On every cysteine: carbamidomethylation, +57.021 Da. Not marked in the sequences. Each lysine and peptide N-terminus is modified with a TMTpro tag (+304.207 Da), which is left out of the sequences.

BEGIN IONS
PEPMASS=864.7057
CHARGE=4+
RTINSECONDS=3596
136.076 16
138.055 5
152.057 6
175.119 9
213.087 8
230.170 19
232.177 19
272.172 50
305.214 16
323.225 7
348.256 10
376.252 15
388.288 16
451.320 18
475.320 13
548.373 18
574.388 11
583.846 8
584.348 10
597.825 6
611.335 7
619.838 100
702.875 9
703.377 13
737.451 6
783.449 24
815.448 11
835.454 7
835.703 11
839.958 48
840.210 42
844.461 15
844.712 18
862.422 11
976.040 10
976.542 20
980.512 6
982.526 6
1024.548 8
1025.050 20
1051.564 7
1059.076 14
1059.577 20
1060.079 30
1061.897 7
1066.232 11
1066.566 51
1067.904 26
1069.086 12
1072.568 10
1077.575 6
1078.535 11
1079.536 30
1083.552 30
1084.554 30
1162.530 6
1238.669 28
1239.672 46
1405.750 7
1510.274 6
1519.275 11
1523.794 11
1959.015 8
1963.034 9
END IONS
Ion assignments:
451.320 y1
548.373 y2
376.252 b1
862.422 b6-98
1405.750 b19-98(2+)
348.256 a1
840.210 p-98(4+)
305.214 tag ion
Suggested sequence: ASTDNS(+79.97)PSSKAEDAPAKEEPK
ID confidence: 0.35
Could also be: AS(+79.97)TDNSPSSKAEDAPAKEEPK - 0.10; AST(+79.97)DNSPSSKAEDAPAKEEPK - 0.10
The doubt is over which residue is modified.

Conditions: Origin (species): Homo sapiens. Conditions of this sample: material: cortical organoids. The protein sample was treated with trypsin for digestion. Note that the data were acquired on Orbitrap Fusion Lumos with HCD fragmentation.